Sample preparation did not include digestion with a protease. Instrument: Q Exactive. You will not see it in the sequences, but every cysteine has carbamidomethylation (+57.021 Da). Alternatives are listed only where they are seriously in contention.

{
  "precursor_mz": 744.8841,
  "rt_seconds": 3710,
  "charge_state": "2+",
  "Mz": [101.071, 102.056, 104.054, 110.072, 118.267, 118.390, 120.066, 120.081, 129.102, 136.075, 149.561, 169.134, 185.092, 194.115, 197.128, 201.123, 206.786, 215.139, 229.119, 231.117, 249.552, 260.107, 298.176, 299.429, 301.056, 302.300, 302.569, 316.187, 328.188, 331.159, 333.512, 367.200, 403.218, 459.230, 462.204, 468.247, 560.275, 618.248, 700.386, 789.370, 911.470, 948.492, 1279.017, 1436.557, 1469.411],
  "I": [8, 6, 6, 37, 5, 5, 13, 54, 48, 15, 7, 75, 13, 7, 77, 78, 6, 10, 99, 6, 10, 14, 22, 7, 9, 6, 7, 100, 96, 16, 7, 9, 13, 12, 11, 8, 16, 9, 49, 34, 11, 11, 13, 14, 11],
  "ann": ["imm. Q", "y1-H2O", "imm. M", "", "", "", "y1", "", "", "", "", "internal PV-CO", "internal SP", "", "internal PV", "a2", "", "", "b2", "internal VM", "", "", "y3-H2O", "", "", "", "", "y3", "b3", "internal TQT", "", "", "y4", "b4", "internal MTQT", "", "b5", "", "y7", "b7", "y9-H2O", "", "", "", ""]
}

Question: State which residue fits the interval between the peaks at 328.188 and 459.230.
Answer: They sit 131.042 apart, and that matches methionine (M) (residue mass 131.040).

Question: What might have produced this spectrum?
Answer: DIVMTQTPLSSPVT
Estimated probability: 99%
Competing matches: none close

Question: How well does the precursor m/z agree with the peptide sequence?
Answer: The mass error is -0.3 ppm, as the calculated m/z is 744.8843.